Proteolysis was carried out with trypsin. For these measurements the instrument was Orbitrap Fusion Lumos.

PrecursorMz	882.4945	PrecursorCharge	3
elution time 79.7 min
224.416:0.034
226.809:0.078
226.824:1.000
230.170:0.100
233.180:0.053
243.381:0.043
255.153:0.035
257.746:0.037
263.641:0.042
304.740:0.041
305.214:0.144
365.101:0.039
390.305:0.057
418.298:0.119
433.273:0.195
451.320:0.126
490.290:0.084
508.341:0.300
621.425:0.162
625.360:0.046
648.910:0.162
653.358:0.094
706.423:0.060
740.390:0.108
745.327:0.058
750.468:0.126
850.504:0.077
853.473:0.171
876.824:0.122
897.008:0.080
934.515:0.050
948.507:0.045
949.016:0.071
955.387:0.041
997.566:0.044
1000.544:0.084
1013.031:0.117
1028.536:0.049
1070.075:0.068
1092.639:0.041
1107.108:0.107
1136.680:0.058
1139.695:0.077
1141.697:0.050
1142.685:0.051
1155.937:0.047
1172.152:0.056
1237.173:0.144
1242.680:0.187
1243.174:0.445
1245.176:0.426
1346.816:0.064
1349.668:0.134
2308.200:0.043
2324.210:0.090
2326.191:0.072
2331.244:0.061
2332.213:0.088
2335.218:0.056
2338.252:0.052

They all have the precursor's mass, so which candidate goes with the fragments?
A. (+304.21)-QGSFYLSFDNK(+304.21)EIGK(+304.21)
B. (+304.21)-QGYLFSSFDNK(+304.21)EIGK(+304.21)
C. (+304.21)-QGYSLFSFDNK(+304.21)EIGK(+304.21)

Candidate C. Match counts for b and y ions: 13 for A, 14 for B and 17 for C.

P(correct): 99%
Identified fragments:
508.341 → y(2)
433.273 → b(1)
853.473 → b(5)
648.910 → y(6) 2+
621.425 → y(3)
305.214 → tag ion
1349.668 → b(9)
451.320 → y(1)
750.468 → y(4)
876.824 → precursor-NH3 3+
1013.031 → b(12) 2+
740.390 → b(4)
1107.108 → y(14) 2+
653.358 → b(3)
490.290 → b(2)
1000.544 → b(6)
897.008 → y(10) 2+
949.016 → b(11) 2+ 13C
1070.075 → y(13)-NH3 2+
706.423 → y(7) 2+
625.360 → a(3)
948.507 → b(11) 2+